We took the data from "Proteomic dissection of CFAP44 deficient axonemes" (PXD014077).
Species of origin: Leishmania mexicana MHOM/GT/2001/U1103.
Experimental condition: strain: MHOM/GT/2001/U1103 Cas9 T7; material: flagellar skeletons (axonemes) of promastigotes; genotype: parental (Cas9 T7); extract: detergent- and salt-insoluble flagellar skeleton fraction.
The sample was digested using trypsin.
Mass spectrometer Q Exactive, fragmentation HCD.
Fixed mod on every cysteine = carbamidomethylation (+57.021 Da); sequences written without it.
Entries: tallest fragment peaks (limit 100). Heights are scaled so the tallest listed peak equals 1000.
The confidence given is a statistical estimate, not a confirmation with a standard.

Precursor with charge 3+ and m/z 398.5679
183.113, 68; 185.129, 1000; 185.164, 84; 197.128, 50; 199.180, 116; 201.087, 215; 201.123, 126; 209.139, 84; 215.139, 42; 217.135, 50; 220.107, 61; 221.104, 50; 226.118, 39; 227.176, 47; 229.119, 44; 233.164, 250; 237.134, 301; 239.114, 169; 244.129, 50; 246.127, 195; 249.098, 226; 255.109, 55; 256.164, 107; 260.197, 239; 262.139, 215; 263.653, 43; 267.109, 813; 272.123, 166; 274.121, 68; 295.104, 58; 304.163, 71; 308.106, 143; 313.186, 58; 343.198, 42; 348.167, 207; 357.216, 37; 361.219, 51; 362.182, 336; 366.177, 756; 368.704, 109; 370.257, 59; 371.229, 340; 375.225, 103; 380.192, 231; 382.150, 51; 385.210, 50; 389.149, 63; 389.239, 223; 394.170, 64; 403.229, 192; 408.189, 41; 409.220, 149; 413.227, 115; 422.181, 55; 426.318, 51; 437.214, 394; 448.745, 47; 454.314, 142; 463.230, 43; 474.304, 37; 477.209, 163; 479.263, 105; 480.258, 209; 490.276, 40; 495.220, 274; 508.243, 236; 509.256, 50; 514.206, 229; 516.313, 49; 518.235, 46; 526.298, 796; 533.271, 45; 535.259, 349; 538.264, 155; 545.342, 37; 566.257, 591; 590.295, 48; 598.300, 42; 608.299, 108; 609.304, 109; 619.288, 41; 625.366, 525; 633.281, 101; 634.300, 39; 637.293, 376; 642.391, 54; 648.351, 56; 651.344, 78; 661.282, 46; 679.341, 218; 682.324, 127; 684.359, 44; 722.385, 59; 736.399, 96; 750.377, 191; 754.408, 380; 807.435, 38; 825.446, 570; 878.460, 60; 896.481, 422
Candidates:
  AILAAEVHELK | very strong, 99%
Mods: none; Precursor error: +0.2 ppm; Share of listed intensity explained: 47%; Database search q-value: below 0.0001; Source protein: Dynein heavy chain (LMXM_33_3880, E9B5I1); Residues: 823-833; Taxon: Leishmania mexicana; Neutral mass: 1192.682 Da; Residues the ladder does not order: A1-I2, L10-K11
Interpreted peaks: 260.197 [y2], 389.239 [y3], 526.298 [y4], 263.653 [y4 2+], 625.366 [y5], 313.186 [y5 2+], 754.408 [y6], 825.446 [y7], 413.227 [y7 2+], 896.481 [y8], 448.745 [y8 2+], 185.129 [b2], 403.229 [b8 2+], 371.229 [y3-H2O], 736.399 [y6-H2O], 368.704 [y6-H2O 2+], 807.435 [y7-H2O], 256.164 [internal LAA], 272.123 [internal AAE], 348.167 [internal EVH-H2O], 362.182 [internal HEL-H2O], 366.177 [internal EVH], 380.192 [internal HEL], 385.210 [internal LAAE], 437.214 [internal AEVH], 479.263 [internal VHEL], 495.220 [internal EVHE]